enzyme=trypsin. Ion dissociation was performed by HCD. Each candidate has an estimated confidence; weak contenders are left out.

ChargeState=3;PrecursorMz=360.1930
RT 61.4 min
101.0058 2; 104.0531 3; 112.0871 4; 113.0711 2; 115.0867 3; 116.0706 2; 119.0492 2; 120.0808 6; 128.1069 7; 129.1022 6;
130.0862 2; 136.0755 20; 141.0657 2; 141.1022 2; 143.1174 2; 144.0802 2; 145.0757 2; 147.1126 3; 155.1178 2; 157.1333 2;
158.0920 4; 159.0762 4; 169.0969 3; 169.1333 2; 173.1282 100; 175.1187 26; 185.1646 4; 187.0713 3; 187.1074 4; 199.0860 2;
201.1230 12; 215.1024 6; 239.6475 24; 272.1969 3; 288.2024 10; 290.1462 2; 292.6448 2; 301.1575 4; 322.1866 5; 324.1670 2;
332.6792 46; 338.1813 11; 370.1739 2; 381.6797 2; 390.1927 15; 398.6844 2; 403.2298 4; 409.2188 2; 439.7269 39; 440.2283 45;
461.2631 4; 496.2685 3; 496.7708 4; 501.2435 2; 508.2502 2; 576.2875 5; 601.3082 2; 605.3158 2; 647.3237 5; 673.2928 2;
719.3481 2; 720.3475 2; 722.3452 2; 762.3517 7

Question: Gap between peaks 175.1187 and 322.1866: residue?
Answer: The difference is 147.0679, which corresponds to phenylalanine (F), residue mass 147.0684.

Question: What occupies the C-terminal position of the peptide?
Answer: Arginine, i.e. R.

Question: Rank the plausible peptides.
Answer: SLVDADRFR [very strong]

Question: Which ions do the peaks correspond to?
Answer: [(112.0871, "imm R-NH3"), (120.0808, "imm F"), (158.0920, "y1-NH3"), (159.0762, "internal DA-CO"), (173.1282, "a2"), (175.1187, "y1"), (187.0713, "internal DA"), (187.1074, "internal VD-CO"), (201.1230, "b2"), (215.1024, "internal VD"), (239.6475, "y3²⁺"), (272.1969, "a3"), (322.1866, "y2"), (324.1670, "y5-NH3²⁺"), (332.6792, "y5²⁺"), (381.6797, "y6-NH3²⁺"), (390.1927, "y6²⁺"), (439.7269, "y7²⁺"), (461.2631, "y3-NH3"), (496.2685, "y8²⁺"), (576.2875, "y4-NH3"), (647.3237, "y5-NH3"), (762.3517, "y6-NH3")]

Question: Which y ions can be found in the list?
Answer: y1, y2, y3, y5, y6, y7 and y8.

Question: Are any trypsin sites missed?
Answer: Missed cleavages: 1; C-terminal to R7.

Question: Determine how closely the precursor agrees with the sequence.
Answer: The error is +0.4 ppm relative to the theoretical m/z of 360.1928.

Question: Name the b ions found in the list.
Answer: b2.